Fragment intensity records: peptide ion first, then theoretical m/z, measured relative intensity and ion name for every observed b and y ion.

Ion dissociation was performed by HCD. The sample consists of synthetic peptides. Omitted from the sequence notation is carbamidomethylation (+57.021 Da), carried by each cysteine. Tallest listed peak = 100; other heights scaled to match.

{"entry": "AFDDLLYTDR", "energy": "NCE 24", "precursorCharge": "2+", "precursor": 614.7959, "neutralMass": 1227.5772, "ions": {"175.119": [7, "y1"], "219.113": [39, "b2"], "290.146": [5, "y2"], "334.140": [16, "b3"], "391.194": [27, "y3"], "449.167": [23, "b4"], "505.743": [1, "y8 2+"], "554.257": [98, "y4"], "562.251": [26, "b5"], "579.277": [5, "y9 2+"], "667.341": [90, "y5"], "675.335": [13, "b6"], "780.425": [22, "y6"], "838.398": [3, "b7"], "895.452": [30, "y7"], "1010.479": [100, "y8"], "1157.547": [2, "y9"]}}

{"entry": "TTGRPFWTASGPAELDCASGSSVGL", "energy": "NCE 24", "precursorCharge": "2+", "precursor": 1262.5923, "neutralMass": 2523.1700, "ions": {"288.192": [8, "y3"], "375.224": [9, "y4"], "416.225": [69, "b4"], "462.256": [14, "y5"], "519.277": [27, "y6"], "606.309": [46, "y7"], "660.346": [35, "b6"], "677.346": [21, "y8"], "837.377": [25, "y9"], "846.426": [62, "b7"], "924.423": [13, "b17 2+"], "947.473": [43, "b8"], "952.404": [20, "y10"], "959.941": [24, "b18 2+"], "1003.457": [33, "b19 2+"], "1018.510": [82, "b9"], "1031.968": [29, "b20 2+"], "1065.488": [23, "y11"], "1075.484": [61, "b21 2+"], "1105.542": [66, "b10"], "1119.000": [54, "b22 2+"], "1161.545": [39, "y23 2+"], "1162.564": [54, "b11"], "1168.534": [100, "b23 2+"], "1194.531": [18, "y12"], "1197.045": [50, "b24 2+"], "1330.654": [37, "b13"], "1362.621": [27, "y14"], "1419.642": [38, "y15"], "1459.696": [57, "b14"], "1506.674": [30, "y16"], "1572.781": [40, "b15"], "1577.711": [20, "y17"], "1678.759": [11, "y18"], "1687.807": [30, "b16"], "1847.838": [11, "b17"], "1864.838": [8, "y19"], "1918.875": [25, "b18"]}}

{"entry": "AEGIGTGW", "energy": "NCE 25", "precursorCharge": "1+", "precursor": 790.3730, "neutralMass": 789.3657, "ions": {"201.087": [11, "b2"], "205.097": [22, "y1"], "258.108": [45, "b3"], "262.119": [47, "y2"], "363.166": [30, "y3"], "371.193": [31, "b4"], "420.188": [100, "y4"], "428.214": [26, "b5"], "529.262": [54, "b6"], "533.272": [33, "y5"], "586.283": [34, "b7"], "590.293": [85, "y6"], "719.336": [6, "y7"]}}

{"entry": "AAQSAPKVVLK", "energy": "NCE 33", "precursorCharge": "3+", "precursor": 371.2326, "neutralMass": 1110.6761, "ions": {"143.081": [52, "b2"], "147.113": [100, "y1"], "260.197": [59, "y2"], "271.140": [3, "b3"], "293.718": [2, "y5 2+"], "342.244": [72, "y6 2+"], "358.172": [3, "b4"], "359.265": [36, "y3"], "377.763": [12, "y7 2+"], "421.279": [11, "y8 2+"], "458.334": [41, "y4"], "483.293": [26, "b10 2+"], "485.308": [3, "y9 2+"], "520.827": [5, "y10 2+"], "586.429": [22, "y5"], "683.481": [76, "y6"], "753.425": [3, "b8"], "754.519": [20, "y7"], "841.551": [37, "y8"]}}

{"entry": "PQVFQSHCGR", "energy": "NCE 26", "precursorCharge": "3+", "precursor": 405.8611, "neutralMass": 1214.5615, "ions": {"175.119": [20, "y1"], "226.119": [73, "b2"], "265.119": [27, "y4 2+"], "308.635": [8, "y5 2+"], "325.187": [24, "b3"], "372.664": [8, "y6 2+"], "392.171": [72, "y3"], "446.198": [72, "y7 2+"], "472.255": [19, "b4"], "495.732": [100, "y8 2+"], "529.230": [54, "y4"], "559.762": [30, "y9 2+"], "616.262": [88, "y5"], "744.321": [58, "y6"], "891.389": [47, "y7"]}}

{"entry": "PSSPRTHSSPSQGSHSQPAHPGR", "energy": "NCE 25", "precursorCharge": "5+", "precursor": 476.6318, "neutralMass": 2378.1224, "ions": {"165.100": [13, "y3 2+"], "185.092": [17, "b2"], "233.630": [9, "y4 2+"], "272.124": [6, "b3"], "317.675": [15, "y6 2+"], "329.193": [100, "y3"], "329.502": [7, "y9 3+"], "425.220": [12, "y8 2+"], "425.712": [9, "b8 2+"], "436.209": [15, "b13 3+"], "466.252": [18, "y4"], "469.228": [24, "b9 2+"], "481.568": [39, "y14 3+"], "493.749": [19, "y9 2+"], "539.917": [11, "b16 3+"], "561.270": [11, "b11 2+"], "565.776": [21, "y11 2+"], "582.603": [35, "b17 3+"], "634.342": [18, "y6"], "638.633": [31, "b19 3+"], "721.848": [16, "y14 2+"]}}

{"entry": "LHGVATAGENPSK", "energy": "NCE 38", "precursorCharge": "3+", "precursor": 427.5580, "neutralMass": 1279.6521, "ions": {"147.113": [24, "y1"], "234.145": [25, "y2"], "251.150": [64, "b2"], "308.172": [46, "b3"], "331.198": [100, "y3"], "407.240": [22, "b4"], "445.241": [33, "y4"], "478.277": [34, "b5"], "574.283": [7, "y5"], "579.325": [14, "b6"], "631.305": [57, "y6"], "702.342": [21, "y7"]}}

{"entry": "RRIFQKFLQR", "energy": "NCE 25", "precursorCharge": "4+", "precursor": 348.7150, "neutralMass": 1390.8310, "ions": {"157.108": [2, "b2 2+"], "175.119": [11, "y1"], "208.634": [2, "y3 2+"], "277.177": [1, "b6 3+"], "282.169": [3, "y4 2+"], "287.185": [2, "b4 2+"], "303.178": [18, "y2"], "322.855": [3, "y7 3+"], "326.199": [11, "b7 3+"], "346.216": [2, "y5 2+"], "351.214": [8, "b5 2+"], "363.894": [2, "b8 3+"], "410.245": [2, "y6 2+"], "412.584": [2, "y9 3+"], "415.261": [100, "b6 2+"], "416.262": [34, "y3"], "483.780": [2, "y7 2+"], "488.796": [3, "b7 2+"], "563.330": [10, "y4"]}}

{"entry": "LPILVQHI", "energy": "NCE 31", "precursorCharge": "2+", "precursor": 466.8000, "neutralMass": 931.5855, "ions": {"132.102": [19, "y1"], "211.144": [70, "b2"], "269.161": [69, "y2"], "324.228": [28, "b3"], "361.732": [3, "y6 2+"], "397.219": [21, "y3"], "410.258": [82, "y7 2+"], "437.312": [6, "b4"], "496.288": [32, "y4"], "609.372": [100, "y5"], "664.439": [3, "b6"], "722.456": [46, "y6"], "819.509": [23, "y7"]}}

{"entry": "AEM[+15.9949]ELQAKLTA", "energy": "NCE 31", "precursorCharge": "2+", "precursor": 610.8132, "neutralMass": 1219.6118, "ions": {"191.103": [100, "y2"], "201.087": [66, "b2"], "304.187": [12, "y3"], "348.122": [50, "b3"], "432.282": [50, "y4"], "459.223": [9, "b8 2+"], "477.165": [59, "b4"], "503.319": [53, "y5"], "510.773": [15, "y9 2+"], "515.766": [6, "b9 2+"], "566.289": [14, "b10 2+"], "590.249": [39, "b5"], "631.377": [55, "y6"], "718.308": [31, "b6"], "744.461": [42, "y7"], "789.345": [52, "b7"], "873.504": [31, "y8"], "917.440": [17, "b8"], "1020.539": [30, "y9"], "1030.524": [42, "b9"], "1131.571": [3, "b10"], "1149.582": [2, "y10"]}}

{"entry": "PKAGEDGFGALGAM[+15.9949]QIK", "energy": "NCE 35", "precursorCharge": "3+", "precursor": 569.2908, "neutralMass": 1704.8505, "ions": {"147.113": [13, "y1"], "226.155": [19, "b2"], "260.197": [8, "y2"], "297.192": [4, "b3"], "299.645": [1, "b6 2+"], "303.668": [3, "y5 2+"], "328.156": [3, "b7 2+"], "332.178": [4, "y6 2+"], "354.214": [4, "b4"], "388.255": [7, "y3"], "388.720": [20, "y7 2+"], "401.690": [3, "b8 2+"], "424.239": [1, "y8 2+"], "430.201": [5, "b9 2+"], "465.719": [4, "b10 2+"], "483.256": [7, "b5"], "522.261": [1, "b11 2+"], "535.291": [14, "y4"], "598.283": [6, "b6"], "606.328": [15, "y5"], "612.308": [1, "y12 2+"], "655.305": [12, "b7"], "663.349": [100, "y6"], "776.433": [23, "y7"], "780.380": [1, "b16 2+"], "802.373": [8, "b8"], "847.471": [5, "y8"], "859.394": [18, "b9"], "904.492": [9, "y9"], "930.432": [34, "b10"], "1043.516": [2, "b11"], "1100.537": [1, "b12"]}}